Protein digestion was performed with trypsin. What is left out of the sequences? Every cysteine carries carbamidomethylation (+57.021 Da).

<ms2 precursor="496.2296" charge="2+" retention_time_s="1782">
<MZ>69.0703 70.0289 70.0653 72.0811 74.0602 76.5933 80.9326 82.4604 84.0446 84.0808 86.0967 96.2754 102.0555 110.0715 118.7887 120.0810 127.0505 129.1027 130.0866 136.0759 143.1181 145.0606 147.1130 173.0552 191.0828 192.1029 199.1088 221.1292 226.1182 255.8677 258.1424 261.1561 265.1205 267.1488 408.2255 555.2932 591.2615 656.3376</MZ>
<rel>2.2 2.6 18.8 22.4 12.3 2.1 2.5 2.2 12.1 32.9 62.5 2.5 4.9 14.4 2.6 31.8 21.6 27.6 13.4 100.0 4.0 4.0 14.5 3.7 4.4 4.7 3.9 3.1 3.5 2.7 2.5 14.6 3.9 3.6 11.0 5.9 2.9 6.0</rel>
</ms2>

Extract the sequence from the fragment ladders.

The precursor, m/z 496.2296 with charge state 2+, has neutral mass 990.445 Da.

y ions read from the C-terminal end; the starting point is water plus a proton (19.018):
y1 147.1130: +128.0952 = K
y2 261.1561: +114.0431 = N
y3 408.2255: +147.0694 = F
y4 555.2932: +147.0677 = F
y5 656.3376: +101.0444 = T
From the last y ion to the whole peptide (MH+): 335.11 = an unread stretch

From these steps alone: <gap 335.11>TFFNK.

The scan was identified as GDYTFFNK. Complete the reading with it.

GDY weighs 335.112, for the gap of 335.11.
The peptide's calculated mass is 990.445 Da.

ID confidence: very strong, 99%
Assignments:
- 136.0759: immonium Y
- 84.0808: immonium K-NH3
- 120.0810: immonium F
- 129.1027: y1-H2O
- 261.1561: y2
- 147.1130: y1
- 130.0866: y1-NH3
- 74.0602: immonium T
- 408.2255: y3
- 656.3376: y5
- 555.2932: y4
- 145.0606: a2
- 265.1205: YT internal
- 173.0552: b2